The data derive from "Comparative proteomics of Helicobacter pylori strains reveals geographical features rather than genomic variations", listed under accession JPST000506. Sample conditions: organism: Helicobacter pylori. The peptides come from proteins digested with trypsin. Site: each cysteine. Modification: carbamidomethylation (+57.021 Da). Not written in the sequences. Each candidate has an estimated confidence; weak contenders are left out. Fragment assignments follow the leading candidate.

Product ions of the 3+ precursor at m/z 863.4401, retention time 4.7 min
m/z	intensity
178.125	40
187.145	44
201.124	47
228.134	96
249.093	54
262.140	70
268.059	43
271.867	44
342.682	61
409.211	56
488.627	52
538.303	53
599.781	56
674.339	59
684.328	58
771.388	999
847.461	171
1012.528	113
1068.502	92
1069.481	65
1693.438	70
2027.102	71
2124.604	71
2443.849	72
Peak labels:
262.140  y2
674.339  y6
771.388  y7
1012.528  y9
228.134  b2
201.124  internal IS
Top candidate: INTQTIRDFMENIIQPPISDDK
Match confidence: tentative, 60%
Lower-ranked matches: none of these - tentative, 40%
Measured neutral mass: 2587.298 Da